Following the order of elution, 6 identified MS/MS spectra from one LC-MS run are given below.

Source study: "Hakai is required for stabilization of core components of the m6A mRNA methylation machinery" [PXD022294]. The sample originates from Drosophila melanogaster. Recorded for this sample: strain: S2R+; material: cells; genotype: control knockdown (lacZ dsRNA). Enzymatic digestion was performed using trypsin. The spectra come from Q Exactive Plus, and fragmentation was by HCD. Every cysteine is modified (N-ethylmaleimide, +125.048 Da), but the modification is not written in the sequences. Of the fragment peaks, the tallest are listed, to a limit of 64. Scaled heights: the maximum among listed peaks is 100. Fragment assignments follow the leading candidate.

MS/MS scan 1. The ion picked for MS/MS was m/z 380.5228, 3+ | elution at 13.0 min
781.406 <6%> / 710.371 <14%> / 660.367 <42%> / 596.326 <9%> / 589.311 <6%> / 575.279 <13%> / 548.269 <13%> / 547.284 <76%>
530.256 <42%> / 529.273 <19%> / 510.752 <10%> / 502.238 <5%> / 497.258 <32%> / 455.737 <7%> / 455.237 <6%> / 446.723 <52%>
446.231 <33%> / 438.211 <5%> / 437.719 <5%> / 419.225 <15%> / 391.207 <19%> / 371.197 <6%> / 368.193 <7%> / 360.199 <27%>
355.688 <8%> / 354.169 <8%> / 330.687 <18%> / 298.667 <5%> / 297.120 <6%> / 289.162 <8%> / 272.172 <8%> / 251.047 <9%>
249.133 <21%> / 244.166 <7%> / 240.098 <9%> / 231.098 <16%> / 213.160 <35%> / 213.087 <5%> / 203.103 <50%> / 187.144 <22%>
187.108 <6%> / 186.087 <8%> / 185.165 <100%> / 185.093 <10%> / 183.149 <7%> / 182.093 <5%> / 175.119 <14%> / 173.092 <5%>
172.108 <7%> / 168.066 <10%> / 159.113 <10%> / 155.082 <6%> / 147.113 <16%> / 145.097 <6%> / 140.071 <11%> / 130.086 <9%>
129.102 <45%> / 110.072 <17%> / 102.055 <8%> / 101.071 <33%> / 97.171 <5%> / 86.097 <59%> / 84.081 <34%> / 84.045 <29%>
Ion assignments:
175.119 y(1)
289.162 y(2)
360.199 y(3)
497.258 y(4)
249.133 y(4)++
596.326 y(5)
298.667 y(5)++
710.371 y(6)
355.688 y(6)++
781.406 y(7)
391.207 y(7)++
455.237 y(8)++
231.098 b(2)
446.723 y(8)-NH3++
510.752 y(9)-H2O++
213.087 b(2)-H2O
203.103 a(2)
84.045 imm E-H2O
101.071 imm Q
102.055 imm E
110.072 imm H
455.737 y(8)++ iso1
Proposed peptide: TEQANVHANR
Match confidence: 0.99
Molecular formula: C45H74N18O17
Monoisotopic mass: 1138.5479 Da
Intensity explained: 34%
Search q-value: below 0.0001
Protein match: Structural maintenance of chromosomes protein 5 (SMC5, Q7YU66)

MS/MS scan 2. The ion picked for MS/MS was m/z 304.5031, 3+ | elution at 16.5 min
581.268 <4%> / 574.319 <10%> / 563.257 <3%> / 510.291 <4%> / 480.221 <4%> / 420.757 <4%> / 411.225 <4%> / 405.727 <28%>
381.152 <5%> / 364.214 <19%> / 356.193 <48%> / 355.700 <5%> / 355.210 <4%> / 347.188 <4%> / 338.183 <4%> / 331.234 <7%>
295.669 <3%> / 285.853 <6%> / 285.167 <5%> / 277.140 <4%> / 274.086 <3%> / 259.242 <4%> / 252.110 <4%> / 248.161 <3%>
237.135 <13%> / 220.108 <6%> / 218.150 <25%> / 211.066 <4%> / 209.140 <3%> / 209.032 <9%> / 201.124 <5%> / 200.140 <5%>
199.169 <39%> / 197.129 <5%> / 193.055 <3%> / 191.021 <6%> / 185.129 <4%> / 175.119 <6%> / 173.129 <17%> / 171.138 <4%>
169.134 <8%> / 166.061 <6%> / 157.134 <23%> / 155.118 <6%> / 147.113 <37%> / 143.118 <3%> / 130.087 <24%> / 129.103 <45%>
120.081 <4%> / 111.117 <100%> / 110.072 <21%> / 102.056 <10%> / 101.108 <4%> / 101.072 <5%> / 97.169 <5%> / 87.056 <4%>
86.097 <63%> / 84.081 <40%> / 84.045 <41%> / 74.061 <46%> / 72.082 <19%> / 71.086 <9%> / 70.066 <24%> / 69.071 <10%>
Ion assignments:
147.113 y(1)
74.061 y(1)++
218.150 y(2)
331.234 y(3)
574.319 y(5)
356.193 y(6)++
405.727 y(7)++
201.124 b(2)
338.183 b(3)
581.268 b(5)
129.103 y(1)-H2O
130.087 y(1)-NH3
200.140 y(2)-H2O
347.188 y(6)-H2O++
563.257 b(5)-H2O
173.129 a(2)
157.134 internal-LA-CO
185.129 internal-LA
209.140 internal-VH-CO
237.135 internal-VH
252.110 internal-HN
381.152 internal-HNE
480.221 internal-VHNE
72.082 imm V
84.045 imm E-H2O
84.081 imm K-NH3
86.097 imm L/I
87.056 imm N
101.108 imm K
102.056 imm E
110.072 imm H
Proposed peptide: TVHNELAK
Match confidence: 0.99
Molecular formula: C39H66N12O13
Monoisotopic mass: 910.4872 Da
Intensity explained: 63%
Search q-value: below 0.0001
Protein match: Relative of woc, isoform C (row, A0A0B4KER0)

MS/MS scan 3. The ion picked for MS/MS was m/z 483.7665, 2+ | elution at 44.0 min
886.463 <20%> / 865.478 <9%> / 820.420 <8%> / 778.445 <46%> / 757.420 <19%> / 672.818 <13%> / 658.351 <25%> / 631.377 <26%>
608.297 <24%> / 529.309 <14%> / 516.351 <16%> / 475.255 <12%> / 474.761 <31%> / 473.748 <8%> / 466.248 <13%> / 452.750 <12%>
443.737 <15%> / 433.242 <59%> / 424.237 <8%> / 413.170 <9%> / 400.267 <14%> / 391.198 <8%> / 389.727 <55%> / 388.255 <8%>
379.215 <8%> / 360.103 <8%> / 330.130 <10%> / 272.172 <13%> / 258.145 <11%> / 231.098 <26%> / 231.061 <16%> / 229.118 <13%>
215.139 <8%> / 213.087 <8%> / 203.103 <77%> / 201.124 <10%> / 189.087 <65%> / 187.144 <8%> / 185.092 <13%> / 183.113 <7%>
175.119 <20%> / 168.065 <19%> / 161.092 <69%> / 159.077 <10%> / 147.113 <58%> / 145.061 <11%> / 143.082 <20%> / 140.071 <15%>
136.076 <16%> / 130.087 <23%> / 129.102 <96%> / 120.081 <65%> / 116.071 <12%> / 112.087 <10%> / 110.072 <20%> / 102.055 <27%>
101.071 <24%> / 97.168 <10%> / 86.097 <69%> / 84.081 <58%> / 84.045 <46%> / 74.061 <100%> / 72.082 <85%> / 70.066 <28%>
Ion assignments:
147.113 y(1)
388.255 y(3)
516.351 y(4)
631.377 y(5)
778.445 y(6)
389.727 y(6)++
865.478 y(7)
433.242 y(7)++
189.087 b(2)
820.420 b(7)
129.102 y(1)-H2O
130.087 y(1)-NH3
258.145 y(2)-NH3
424.237 y(7)-H2O++
74.061 a(1)
161.092 a(2)
474.761 precursor-H2O++
475.255 precursor-NH3++
391.198 internal-FDK
84.045 imm Q-NH3
84.081 imm K-NH3
86.097 imm L/I
101.071 imm Q
120.081 imm F
Proposed peptide: TSFDKLQK
Match confidence: 0.99
Molecular formula: C43H71N11O14
Monoisotopic mass: 965.5182 Da
Intensity explained: 58%
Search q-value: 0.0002

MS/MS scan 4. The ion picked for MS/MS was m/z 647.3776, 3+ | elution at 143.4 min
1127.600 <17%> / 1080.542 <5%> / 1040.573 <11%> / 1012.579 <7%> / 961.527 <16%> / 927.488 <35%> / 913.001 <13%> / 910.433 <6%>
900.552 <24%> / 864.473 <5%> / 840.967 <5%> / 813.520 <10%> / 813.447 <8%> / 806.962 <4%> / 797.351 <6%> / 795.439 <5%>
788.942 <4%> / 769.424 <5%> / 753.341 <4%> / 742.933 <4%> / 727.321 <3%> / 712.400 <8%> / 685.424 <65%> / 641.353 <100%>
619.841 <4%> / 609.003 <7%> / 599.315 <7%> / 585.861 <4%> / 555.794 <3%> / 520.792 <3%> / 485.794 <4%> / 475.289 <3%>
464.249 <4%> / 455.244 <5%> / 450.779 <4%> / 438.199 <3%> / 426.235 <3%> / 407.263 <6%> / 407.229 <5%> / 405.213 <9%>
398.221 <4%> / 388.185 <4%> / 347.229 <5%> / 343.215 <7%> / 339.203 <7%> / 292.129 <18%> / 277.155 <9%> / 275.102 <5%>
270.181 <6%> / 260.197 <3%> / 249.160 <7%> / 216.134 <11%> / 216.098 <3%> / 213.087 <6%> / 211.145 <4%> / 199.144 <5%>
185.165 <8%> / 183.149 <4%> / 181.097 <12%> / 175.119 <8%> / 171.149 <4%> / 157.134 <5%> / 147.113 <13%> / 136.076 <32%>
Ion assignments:
147.113 y(1)
260.197 y(2)
347.229 y(3)
475.289 y(4)
685.424 y(6)
343.215 y(6)++
813.520 y(7)
407.263 y(7)++
900.552 y(8)
450.779 y(8)++
599.315 b(5)
712.400 b(6)
813.447 b(7)
407.229 b(7)++
927.488 b(8)
464.249 b(8)++
1040.573 b(9)
520.792 b(9)++
1127.600 b(10)
840.967 b(15)++
795.439 b(7)-H2O
398.221 b(7)-H2O++
455.244 b(8)-H2O++
555.794 b(10)-NH3++
619.841 b(11)-NH3++
788.942 b(14)-NH3++
157.134 a(2)
1012.579 a(9)
183.149 internal-PL-CO
211.145 internal-PL
216.098 internal-TN
216.134 internal-SK
339.203 internal-PLQ
426.235 internal-PLQS
Proposed peptide: AIREELTNLSKPLQSLK
Match confidence: 0.99
Molecular formula: C85H150N24O27
Monoisotopic mass: 1939.1102 Da
Intensity explained: 49%
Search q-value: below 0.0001
Protein match: Short stop, isoform H (shot, A1Z9J3)

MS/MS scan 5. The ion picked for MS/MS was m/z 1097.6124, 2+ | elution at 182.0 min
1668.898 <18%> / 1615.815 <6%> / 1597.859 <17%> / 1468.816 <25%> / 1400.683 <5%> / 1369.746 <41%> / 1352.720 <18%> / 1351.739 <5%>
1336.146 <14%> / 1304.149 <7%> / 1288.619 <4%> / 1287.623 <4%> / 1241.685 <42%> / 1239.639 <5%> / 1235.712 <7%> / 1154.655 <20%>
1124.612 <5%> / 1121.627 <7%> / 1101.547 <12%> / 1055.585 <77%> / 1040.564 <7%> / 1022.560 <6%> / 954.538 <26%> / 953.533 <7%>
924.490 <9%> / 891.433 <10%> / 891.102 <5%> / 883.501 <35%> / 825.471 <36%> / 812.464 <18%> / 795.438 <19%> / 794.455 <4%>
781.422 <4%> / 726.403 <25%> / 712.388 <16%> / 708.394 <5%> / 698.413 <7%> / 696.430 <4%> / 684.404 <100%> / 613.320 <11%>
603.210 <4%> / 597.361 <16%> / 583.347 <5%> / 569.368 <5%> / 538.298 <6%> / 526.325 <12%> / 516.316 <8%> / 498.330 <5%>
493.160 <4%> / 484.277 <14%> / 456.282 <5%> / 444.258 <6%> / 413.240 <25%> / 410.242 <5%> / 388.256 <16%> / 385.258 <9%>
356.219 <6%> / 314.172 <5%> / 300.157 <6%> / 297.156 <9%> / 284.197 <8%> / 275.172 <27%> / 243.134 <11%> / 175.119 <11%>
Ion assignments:
275.172 y(3)
388.256 y(4)
516.316 y(5)
684.404 y(7)
812.464 y(8)
883.501 y(9)
954.538 y(10)
1055.585 y(11)
1154.655 y(12)
1241.685 y(13)
1369.746 y(14)
1468.816 y(15)
1597.859 y(16)
1668.898 y(17)
284.197 b(3)
413.240 b(4)
526.325 b(5)
597.361 b(6)
726.403 b(7)
825.471 b(8)
953.533 b(9)
1040.564 b(10)
795.438 y(8)-NH3
1351.739 y(14)-H2O
1352.720 y(14)-NH3
708.394 b(7)-H2O
1022.560 b(10)-H2O
1121.627 b(11)-H2O
498.330 a(5)
569.368 a(6)
698.413 a(7)
243.134 internal-IE
297.156 internal-AQP
300.157 internal-AEV
314.172 internal-ELA
356.219 internal-IIE
410.242 internal-PAQI
538.298 internal-PAQIGA
Proposed peptide: GIIELAEVQSVTAAQPAQIGAK
Match confidence: 0.99
Molecular formula: C96H164N26O32
Monoisotopic mass: 2193.2005 Da
Intensity explained: 79%
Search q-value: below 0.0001
Protein match: SET domain binding factor, isoform A (Sbf, Q9VGH9)

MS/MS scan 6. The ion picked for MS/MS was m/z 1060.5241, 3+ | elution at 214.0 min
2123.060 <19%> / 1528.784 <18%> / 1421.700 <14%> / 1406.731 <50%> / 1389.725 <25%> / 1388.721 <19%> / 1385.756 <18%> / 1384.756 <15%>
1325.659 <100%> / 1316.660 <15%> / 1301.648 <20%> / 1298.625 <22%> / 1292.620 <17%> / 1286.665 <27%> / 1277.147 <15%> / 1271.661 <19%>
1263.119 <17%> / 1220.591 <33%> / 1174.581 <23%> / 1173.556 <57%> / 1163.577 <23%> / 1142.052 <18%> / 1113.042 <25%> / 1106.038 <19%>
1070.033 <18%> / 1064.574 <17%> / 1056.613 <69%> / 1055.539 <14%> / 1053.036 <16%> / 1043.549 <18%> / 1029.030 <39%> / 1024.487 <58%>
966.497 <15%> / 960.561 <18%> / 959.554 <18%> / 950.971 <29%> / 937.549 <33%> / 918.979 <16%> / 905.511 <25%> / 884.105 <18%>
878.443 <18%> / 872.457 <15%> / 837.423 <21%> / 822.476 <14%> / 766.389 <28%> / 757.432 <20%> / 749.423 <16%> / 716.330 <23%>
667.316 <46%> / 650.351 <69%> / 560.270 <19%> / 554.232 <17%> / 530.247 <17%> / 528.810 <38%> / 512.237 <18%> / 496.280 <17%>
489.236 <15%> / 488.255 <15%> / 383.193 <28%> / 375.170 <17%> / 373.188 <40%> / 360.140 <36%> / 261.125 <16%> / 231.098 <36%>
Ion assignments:
375.170 y(2)
488.255 y(3)
757.432 y(6)
872.457 y(7)
1113.042 y(19)++
1163.577 y(20)++
1220.591 y(21)++
1277.147 y(22)++
1325.659 y(23)++
530.247 b(5)
1316.660 y(23)-H2O++
383.193 b(4)-H2O
512.237 b(5)-H2O
1024.487 b(10)-H2O
360.140 internal-TEE
Proposed peptide: AVTEEPINTSGDTDNFFEVLKDGVILCK
Match confidence: 0.90
Molecular formula: C140H219N33O49S
Monoisotopic mass: 3178.5380 Da
Intensity explained: 26%
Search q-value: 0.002
Protein match: Transgelin (Chd64, Q9VZI1)